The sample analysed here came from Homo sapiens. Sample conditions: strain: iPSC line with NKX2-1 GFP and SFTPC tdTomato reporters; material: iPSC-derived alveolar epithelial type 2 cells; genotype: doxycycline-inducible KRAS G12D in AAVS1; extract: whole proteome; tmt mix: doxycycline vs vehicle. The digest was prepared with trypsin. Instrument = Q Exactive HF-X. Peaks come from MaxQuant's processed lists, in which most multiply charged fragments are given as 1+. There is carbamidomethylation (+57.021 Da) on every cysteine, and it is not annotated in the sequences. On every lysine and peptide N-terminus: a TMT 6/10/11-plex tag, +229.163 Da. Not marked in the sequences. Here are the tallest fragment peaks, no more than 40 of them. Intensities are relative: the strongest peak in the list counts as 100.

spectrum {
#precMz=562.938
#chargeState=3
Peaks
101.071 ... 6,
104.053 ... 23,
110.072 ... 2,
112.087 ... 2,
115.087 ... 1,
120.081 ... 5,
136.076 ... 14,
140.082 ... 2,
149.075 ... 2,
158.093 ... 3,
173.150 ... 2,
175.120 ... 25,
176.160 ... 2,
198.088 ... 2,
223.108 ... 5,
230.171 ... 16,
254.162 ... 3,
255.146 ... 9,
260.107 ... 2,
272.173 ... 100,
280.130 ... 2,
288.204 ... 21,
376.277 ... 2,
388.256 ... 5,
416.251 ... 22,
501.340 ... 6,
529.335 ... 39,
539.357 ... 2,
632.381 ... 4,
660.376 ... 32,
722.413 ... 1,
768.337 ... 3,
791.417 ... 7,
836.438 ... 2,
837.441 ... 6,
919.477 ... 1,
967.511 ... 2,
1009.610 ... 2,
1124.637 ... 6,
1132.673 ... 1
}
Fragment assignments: {"y1": 175.120, "y2": 272.173, "y6": 768.337, "b1": 416.251, "b2": 529.335, "b3": 660.376, "b4": 791.417, "b5": 919.477, "y1-NH3": 158.093, "y2-H2O": 254.162, "y2-NH3": 255.146, "a1": 388.256, "a2": 501.340, "a3": 632.381, "internal MQ": 260.107, "Imm-Q": 101.071, "Imm-M": 104.053, "Imm-R-NH3": 112.087, "Imm-Y": 136.076, "whole tag": 230.171}
Peptide: WLMMQSYMDPR (secure, 99%)
Chemical formula: C72[13C]4H116N17[15N]O19S3; Calculated monoisotopic mass: 1685.7931 Da; Intensity explained: 82%; Protein match: Protein PRRC2C (PRRC2C, Q9Y520); Location: 737-747